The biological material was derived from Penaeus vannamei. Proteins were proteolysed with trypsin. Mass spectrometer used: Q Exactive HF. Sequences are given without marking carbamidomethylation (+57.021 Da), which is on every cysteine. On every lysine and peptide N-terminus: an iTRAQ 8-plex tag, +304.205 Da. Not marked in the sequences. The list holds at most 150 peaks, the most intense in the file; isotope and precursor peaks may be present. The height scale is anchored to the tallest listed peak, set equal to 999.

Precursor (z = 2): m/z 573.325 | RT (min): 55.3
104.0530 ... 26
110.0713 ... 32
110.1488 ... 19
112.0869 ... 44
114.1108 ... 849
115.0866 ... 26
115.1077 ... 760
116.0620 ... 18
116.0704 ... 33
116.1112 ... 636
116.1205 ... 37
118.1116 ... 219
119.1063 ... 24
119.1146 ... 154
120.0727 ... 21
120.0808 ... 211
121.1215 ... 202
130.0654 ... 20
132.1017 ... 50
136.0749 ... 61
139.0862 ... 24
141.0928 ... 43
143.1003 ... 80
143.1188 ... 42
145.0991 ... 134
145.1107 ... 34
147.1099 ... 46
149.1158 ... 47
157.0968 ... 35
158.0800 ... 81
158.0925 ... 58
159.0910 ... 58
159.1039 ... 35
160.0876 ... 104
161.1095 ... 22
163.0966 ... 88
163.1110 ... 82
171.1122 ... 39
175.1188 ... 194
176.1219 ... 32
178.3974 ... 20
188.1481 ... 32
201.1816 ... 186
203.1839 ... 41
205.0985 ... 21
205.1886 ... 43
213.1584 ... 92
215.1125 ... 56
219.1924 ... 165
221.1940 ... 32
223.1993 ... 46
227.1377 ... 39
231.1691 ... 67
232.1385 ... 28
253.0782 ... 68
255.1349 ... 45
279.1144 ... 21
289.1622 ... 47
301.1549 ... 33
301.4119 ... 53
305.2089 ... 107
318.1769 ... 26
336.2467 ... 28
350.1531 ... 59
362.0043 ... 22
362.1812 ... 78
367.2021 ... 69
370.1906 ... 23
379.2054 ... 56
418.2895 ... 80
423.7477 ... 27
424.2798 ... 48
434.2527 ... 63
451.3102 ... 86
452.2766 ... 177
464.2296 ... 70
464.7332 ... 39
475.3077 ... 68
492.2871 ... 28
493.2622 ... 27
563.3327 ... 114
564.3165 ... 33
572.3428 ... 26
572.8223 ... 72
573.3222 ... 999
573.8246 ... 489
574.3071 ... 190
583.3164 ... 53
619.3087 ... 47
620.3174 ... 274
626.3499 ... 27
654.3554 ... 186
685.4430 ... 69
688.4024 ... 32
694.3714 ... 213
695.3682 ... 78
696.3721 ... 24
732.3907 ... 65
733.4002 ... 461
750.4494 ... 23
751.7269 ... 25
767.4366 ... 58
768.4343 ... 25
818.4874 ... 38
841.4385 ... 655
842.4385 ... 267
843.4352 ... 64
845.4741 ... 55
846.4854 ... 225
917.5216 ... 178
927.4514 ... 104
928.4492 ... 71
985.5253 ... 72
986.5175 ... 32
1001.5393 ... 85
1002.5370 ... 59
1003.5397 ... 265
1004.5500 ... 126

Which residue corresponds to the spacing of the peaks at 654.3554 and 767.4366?
Here the gap is 113.0812, a match for leucine or isoleucine (L/I) with its residue mass of 113.0841.

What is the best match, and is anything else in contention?
FMAIFGR
Reliability: 99%
Could also be: none in contention

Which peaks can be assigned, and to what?
y1 at 175.1188 | y2 at 232.1385 | y3 at 379.2054 | y4 at 492.2871 | y5 at 563.3327 | y6 at 694.3714 | b1 at 452.2766 | b2 at 583.3164 | b3 at 654.3554 | b4 at 767.4366 | y1-NH3 at 158.0925 | y2-NH3 at 215.1125 | y3-NH3 at 362.1812 | a1 at 424.2798 | a3 at 626.3499 | parent-H2O^2 at 564.3165 | parent^2 at 573.3222 | immonium M at 104.0530 | immonium R-NH3 at 112.0869 | cleaved tag at 305.2089 | tag reporter at 114.1108 | tag reporter at 115.1077 | tag reporter at 116.1112 | tag reporter at 116.1205 | tag reporter at 118.1116 | tag reporter at 119.1063 | tag reporter at 119.1146 | tag reporter at 121.1215 | y1 M+1 at 176.1219 | parent^2 M+1 at 573.8246 | y6 M+1 at 695.3682 | y6 M+2 at 696.3721 | b4 M+1 at 768.4343

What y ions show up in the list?
y1, y2, y3, y4, y5 and y6.

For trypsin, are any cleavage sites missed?
Missed sites: 0.